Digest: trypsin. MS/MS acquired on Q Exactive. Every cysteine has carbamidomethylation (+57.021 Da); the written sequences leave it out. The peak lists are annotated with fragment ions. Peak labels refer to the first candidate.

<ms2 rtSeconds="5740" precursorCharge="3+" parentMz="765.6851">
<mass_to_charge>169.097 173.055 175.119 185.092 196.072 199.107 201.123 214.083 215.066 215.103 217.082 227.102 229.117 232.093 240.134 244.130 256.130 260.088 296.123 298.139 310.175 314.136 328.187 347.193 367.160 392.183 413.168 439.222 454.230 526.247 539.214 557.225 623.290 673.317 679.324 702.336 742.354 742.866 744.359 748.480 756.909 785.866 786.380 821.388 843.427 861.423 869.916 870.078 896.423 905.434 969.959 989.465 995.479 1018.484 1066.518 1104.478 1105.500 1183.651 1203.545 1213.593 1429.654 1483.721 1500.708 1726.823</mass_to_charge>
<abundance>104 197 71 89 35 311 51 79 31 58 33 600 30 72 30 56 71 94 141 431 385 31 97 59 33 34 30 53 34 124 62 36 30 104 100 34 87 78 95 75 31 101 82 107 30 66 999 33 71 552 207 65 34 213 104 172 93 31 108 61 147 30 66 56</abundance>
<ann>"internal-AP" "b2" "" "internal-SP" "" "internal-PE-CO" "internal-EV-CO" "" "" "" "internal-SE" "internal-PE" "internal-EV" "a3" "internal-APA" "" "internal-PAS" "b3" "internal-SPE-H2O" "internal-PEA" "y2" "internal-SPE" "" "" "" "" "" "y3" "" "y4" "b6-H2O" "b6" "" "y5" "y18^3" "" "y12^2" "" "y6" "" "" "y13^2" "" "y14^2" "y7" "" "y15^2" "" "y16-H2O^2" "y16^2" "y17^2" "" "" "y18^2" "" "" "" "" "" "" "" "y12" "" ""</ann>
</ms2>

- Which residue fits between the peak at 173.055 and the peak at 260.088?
  The observed gap, 87.033, agrees with the residue mass of serine (S), 87.032.

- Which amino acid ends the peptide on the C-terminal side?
  It is lysine (K).

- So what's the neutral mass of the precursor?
  Using (m/z − 1.00728) × 3, the mass is 2294.033 Da.

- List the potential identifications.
  DGSPEAPASPEREEVAFSEYK [very high]